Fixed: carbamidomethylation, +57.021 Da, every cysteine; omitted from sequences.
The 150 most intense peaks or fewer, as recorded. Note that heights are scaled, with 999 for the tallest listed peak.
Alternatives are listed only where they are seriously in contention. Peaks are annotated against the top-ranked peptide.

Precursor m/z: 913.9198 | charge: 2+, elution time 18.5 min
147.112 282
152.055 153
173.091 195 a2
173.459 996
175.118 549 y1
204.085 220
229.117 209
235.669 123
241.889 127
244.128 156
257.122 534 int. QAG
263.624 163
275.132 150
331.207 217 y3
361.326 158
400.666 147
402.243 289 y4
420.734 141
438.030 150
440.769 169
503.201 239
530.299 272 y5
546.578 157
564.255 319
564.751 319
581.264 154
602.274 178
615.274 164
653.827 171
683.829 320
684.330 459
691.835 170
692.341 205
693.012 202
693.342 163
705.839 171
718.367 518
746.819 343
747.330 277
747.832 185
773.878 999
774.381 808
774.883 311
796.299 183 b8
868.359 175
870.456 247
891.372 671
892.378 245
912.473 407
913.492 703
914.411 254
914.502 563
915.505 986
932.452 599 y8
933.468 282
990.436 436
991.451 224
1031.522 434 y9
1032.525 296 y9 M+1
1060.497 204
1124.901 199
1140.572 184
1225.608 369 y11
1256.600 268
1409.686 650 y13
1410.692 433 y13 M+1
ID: EAGCPSGHVCEIQAGVR (prob. 99%)
Molecular formula: C73H119N25O26S2
Backbone bonds with an ion: 8 of 16
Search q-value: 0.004
Specificity: one end was not made by the enzyme
Order not shown by the fragments: E1-C4, P5-S6, G7-H8, C10-I12, G15-V16

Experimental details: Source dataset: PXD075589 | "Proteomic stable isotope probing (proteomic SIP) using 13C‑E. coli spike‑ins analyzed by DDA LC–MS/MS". Digested with trypsin. The instrument in this experiment was Orbitrap Fusion; ions were fragmented by HCD.